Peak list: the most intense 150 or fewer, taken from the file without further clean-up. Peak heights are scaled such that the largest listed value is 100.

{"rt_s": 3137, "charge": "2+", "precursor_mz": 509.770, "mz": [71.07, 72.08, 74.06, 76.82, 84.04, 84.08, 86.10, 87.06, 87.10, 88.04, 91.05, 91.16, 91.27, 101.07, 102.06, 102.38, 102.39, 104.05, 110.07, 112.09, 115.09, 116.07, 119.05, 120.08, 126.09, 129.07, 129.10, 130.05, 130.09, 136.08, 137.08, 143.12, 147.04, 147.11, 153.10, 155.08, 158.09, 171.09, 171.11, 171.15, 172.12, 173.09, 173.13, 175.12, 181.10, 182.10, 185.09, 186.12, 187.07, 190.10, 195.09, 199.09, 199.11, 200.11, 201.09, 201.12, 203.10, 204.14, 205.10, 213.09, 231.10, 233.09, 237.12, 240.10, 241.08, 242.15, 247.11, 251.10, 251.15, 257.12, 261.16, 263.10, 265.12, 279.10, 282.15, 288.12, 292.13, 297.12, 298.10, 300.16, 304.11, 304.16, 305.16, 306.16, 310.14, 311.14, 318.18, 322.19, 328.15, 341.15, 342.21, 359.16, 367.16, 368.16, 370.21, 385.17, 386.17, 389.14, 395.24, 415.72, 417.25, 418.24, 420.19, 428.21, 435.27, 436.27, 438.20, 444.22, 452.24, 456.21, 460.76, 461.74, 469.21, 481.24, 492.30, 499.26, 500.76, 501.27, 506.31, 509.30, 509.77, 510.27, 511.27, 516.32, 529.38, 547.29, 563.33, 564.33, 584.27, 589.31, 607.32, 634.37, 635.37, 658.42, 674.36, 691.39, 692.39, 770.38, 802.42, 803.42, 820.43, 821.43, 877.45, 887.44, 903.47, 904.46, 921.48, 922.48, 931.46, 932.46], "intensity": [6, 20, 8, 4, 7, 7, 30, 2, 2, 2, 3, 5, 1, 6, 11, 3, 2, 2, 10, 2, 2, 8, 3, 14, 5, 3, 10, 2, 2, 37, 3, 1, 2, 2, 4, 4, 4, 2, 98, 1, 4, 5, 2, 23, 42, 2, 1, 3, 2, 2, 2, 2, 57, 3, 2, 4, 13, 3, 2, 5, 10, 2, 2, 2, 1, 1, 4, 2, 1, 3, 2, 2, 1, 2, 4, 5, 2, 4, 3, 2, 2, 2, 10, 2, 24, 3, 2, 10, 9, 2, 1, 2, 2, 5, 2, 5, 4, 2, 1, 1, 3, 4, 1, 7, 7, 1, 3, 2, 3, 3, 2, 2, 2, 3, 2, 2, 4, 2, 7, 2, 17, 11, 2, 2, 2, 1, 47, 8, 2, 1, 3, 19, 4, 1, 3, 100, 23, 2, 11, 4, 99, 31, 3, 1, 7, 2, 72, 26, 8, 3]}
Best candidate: PTEGAGAIFR
Assignment confidence: 99%
Monoisotopic mass: 1017.5243 Da | Explained intensity: 76% | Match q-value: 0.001 | Neutral mass: 1017.525 Da | Termini: one end was not made by the enzyme
Interpreted peaks:
74.06	immonium T
84.04	immonium E-H2O
86.10	immonium L/I
87.10	immonium L/I M+1
101.07	internal GA-CO
102.06	immonium E
112.09	immonium R-NH3
120.08	immonium F
129.07	internal GA
158.09	y1-NH3+
171.11	a2+
172.12	a2+ M+1
175.12	y1+
181.10	b2-H2O+
182.10	b2-H2O+ M+1
187.07	internal EG
199.11	b2+
200.11	b2+ M+1
203.10	internal TE-CO
213.09	internal TE-H2O
231.10	internal TE
242.15	internal GAI
257.12	internal GAGA
261.16	internal IF
288.12	internal TEG
300.16	a3+
305.16	y2-NH3+
306.16	y2-NH3+ M+1
310.14	b3-H2O+
311.14	b3-H2O+ M+1
322.19	y2+
328.15	b3+
359.16	internal TEGA
367.16	b4-H2O+
385.17	b4+
418.24	y3-NH3+
435.27	y3+
436.27	y3+ M+1
438.20	b5-H2O+
452.24	y9-H2O++
456.21	b5+
500.76	prec-H2O++
501.27	prec-H2O++ M+1
506.31	y4+
509.77	prec++
510.27	prec++ M+1
563.33	y5+
564.33	y5+ M+1
584.27	b7+
634.37	y6+
635.37	y6+ M+1
674.36	y7-NH3+
691.39	y7+
692.39	y7+ M+1
802.42	y8-H2O+
803.42	y8-H2O+ M+1
820.43	y8+
821.43	y8+ M+1
903.47	y9-H2O+
921.48	y9+
922.48	y9+ M+1

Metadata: Source organism: Maribacter sp. MAR_2009_72. The enzyme used for digestion was trypsin. Acquisition: HCD on Q Exactive HF.